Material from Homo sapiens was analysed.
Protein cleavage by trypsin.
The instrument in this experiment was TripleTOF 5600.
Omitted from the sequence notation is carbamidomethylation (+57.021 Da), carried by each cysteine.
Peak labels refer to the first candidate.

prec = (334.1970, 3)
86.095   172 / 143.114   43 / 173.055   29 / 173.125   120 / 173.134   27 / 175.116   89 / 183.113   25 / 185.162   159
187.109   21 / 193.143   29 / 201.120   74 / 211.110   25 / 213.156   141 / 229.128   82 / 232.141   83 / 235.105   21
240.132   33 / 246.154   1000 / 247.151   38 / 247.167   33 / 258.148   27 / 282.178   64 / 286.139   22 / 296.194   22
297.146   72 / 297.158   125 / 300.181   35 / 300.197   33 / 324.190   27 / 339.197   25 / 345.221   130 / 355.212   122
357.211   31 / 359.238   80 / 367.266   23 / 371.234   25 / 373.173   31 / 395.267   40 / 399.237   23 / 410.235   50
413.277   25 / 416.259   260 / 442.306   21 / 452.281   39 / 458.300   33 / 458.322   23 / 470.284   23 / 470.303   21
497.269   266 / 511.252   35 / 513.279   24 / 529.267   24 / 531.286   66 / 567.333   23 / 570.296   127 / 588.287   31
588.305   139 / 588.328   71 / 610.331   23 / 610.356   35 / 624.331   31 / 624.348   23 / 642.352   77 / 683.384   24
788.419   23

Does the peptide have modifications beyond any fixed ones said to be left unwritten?
None to report.

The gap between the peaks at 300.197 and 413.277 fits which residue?
Gap of 113.080 observed, consistent with residue mass 113.084 for leucine or isoleucine (L/I).

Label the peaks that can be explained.
y1 at 175.116, y2 at 246.154, y3 at 359.238, y4 at 416.259, y5 at 531.286, y6 at 588.305, y8 at 788.419, b2 at 213.156, b3 at 300.197, b4 at 413.277, b5 at 470.303, b7 at 642.352, y2-NH3 at 229.128, y4-NH3 at 399.237, y5-H2O at 513.279, y6-H2O at 570.296, y6-NH3(2+) at 286.139, y7-H2O at 683.384, b3-H2O at 282.178, b4-H2O at 395.267, b5-H2O at 452.281, b7-H2O at 624.331, a2 at 185.162, int. GD at 173.055, int. LS-H2O at 183.113, int. LS at 201.120, immonium L/I at 86.095

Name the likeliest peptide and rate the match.
1) VLSIGDGIAR, 0.99

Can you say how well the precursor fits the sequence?
theoretical_mz=334.1977; error=-2.1 ppm.

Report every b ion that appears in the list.
b2, b3, b4, b5 and b7.

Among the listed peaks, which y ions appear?
y1, y2, y3, y4, y5, y6 and y8.